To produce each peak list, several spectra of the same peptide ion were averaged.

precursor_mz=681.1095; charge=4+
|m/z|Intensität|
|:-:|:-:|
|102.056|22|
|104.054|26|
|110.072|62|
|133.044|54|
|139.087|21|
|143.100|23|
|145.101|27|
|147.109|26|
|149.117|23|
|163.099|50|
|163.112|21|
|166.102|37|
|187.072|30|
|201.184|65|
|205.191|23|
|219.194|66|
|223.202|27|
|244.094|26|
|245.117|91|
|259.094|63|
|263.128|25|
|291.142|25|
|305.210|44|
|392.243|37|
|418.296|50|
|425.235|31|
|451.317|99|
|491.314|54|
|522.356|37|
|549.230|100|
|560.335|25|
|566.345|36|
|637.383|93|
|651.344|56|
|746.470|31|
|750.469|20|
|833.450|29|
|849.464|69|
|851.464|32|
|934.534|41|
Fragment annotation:
102.06  imm(E)
110.07  imm(H)
133.04  imm(C(cam))
305.21  cleaved tag
392.24  b1
425.24  y5^2
451.32  y1
491.31  b2
522.36  y2
637.38  y3
651.34  b3
833.45  b5-H2O
849.46  y5
851.46  b5
Hits:
1) [+304.2054]-SVC[+57.0215]ISINEVVC[+57.0215]HGIPDDAK[+304.2054] (fairly high)
Molecular formula: C102[13C]14H193N31[15N]2O37S2 | Monoisotopic mass: 2720.4087 Da | Backbone bonds with an ion: 8 of 18 | Protein: Methionine aminopeptidase (map, P0AE18) | Order taken from the database: I4-S5, I6-I14, P15-D16

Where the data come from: Sample species: Escherichia coli. How were the ions fragmented? By HCD.